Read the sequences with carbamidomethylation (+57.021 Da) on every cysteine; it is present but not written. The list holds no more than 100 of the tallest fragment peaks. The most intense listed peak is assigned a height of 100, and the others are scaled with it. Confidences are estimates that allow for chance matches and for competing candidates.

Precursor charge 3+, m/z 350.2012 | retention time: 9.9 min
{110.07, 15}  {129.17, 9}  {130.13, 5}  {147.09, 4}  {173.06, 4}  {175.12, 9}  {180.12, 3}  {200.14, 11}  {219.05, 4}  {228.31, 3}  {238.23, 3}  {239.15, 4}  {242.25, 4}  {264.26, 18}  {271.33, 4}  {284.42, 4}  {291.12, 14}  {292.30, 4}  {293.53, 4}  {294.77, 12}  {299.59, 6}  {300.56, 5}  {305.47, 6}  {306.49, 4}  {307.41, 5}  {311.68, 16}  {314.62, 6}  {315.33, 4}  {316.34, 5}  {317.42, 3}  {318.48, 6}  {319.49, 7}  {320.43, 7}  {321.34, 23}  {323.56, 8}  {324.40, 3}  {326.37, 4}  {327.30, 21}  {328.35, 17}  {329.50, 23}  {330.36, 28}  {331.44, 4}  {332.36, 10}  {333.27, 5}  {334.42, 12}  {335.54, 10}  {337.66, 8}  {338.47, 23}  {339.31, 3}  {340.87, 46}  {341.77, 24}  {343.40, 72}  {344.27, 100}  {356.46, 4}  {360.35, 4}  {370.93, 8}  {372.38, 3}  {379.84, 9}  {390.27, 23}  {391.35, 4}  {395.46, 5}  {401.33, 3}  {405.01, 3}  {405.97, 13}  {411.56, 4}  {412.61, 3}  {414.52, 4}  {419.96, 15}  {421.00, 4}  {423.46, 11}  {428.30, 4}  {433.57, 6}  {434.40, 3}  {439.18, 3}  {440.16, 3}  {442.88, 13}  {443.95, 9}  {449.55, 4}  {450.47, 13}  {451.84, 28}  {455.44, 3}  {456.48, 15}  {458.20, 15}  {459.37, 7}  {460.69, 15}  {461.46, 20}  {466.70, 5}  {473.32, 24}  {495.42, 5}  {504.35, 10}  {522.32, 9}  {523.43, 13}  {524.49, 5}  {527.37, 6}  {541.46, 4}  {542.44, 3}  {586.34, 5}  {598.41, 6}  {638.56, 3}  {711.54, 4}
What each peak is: y1 +K = 147.09; y3 +SG = 291.12; y4 +V = 390.27; y5 +H = 527.37; y5++ = 264.26; y6 +A = 598.41; y7 +L = 711.54; y8++ +V = 405.97; y9++ +T = 456.48; b2 +HT = 239.15; b5 +VLA = 522.32; b6++ +H = 330.36; b7++ +V = 379.84; b8++ +S = 423.46; b9++ +G = 451.84; y1-H2O = 129.17; b9-H2O++ = 442.88; parent-H2O+++ = 344.27; Imm-H = 110.07; y4 13C = 391.35
Best hit: HTVLAHVSGK
Confidence: very strong
Competing matches: none
Precursor mass error: -0.7 ppm
From protein: Translation initiation factor IF-1 (infA, P20458)
Residues: 30-39
Protein's organism: Bacillus subtilis
Precursor neutral mass: 1047.582 Da
Termini: one end was not made by the enzyme

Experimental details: The specimen is from Bacillus subtilis subsp. subtilis str. 168. Experimental condition: strain: 168 trp+; material: cells (intracellular proteins); extract: Lys-C digest; method: LTQ Orbitrap Elite, CID. Fragmentation: CID. Fragment m/z values are accurate only to about 0.5.